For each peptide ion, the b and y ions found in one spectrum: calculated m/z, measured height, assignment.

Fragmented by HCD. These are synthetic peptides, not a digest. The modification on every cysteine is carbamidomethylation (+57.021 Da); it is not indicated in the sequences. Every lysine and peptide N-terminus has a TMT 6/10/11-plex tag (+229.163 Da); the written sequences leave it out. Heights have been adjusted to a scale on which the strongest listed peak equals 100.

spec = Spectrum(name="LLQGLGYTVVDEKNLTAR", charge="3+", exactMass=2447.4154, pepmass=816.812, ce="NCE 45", mz=[175.119, 246.156, 343.254, 347.204, 456.338, 460.288, 466.298, 530.819, 574.331, 584.397, 588.333, 637.867, 641.418, 754.502, 811.524, 819.457, 904.509, 931.589, 974.587, 1060.631, 1075.635, 1174.703, 1175.658, 1274.727, 1373.795, 1388.799, 1474.843, 1637.906, 1694.927], height=[53, 10, 100, 7, 57, 8, 5, 22, 12, 39, 2, 3, 61, 25, 49, 2, 12, 10, 16, 26, 8, 5, 14, 15, 5, 3, 7, 2, 4], annotation=["y1", "y2", "b1", "y3", "b2", "y4", "y6²⁺", "y7²⁺", "y5", "b3", "y8²⁺", "y9²⁺", "b4", "b5", "b6", "y12²⁺", "y14²⁺", "y6", "b7", "y7", "b8", "b9", "y8", "y9", "y10", "b11", "y11", "y12", "y13"])

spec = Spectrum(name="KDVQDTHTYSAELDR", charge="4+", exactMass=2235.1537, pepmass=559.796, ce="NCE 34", mz=[175.119, 290.146, 294.218, 351.731, 401.265, 403.230, 428.243, 461.926, 465.295, 516.280, 522.808, 532.273, 545.291, 573.332, 596.783, 603.310, 611.984, 641.861, 688.021, 690.342, 702.455, 853.405, 954.453], height=[25, 2, 2, 19, 4, 7, 13, 13, 6, 2, 100, 7, 5, 36, 8, 13, 1, 6, 3, 31, 2, 20, 13], annotation=["y1", "y2", "b1²⁺", "b2²⁺", "b3²⁺", "y3", "b7³⁺", "b8³⁺", "b4²⁺", "b9³⁺", "b5²⁺", "y4", "b10³⁺", "b6²⁺", "y10²⁺", "y5", "b12³⁺", "b7²⁺", "b14³⁺", "y6", "b2", "y7", "y8"])

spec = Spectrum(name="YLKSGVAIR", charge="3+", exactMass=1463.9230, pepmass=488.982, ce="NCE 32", mz=[175.119, 288.203, 359.240, 393.234, 432.291, 458.309, 475.807, 480.314, 504.318, 506.318, 515.330, 536.856, 553.852, 589.371, 602.362, 645.913, 1177.734], height=[54, 2, 2, 8, 7, 2, 4, 7, 18, 4, 3, 17, 47, 100, 7, 38, 2], annotation=["y1", "y2", "y3", "b1", "b3²⁺", "y4", "b4²⁺", "y7²⁺", "b5²⁺", "b2", "y5", "y8²⁺", "b6²⁺", "b7²⁺", "y6", "b8²⁺", "b7"])

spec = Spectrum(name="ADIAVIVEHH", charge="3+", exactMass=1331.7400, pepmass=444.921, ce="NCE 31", mz=[156.077, 261.127, 293.136, 317.669, 416.234, 422.178, 521.247, 529.318, 600.355, 634.331, 699.424, 733.399, 812.508], height=[24, 3, 14, 6, 31, 14, 39, 53, 100, 31, 43, 9, 4], annotation=["y1", "y4²⁺", "y2", "y5²⁺", "b2", "y3", "y4", "b3", "b4", "y5", "b5", "y6", "b6"])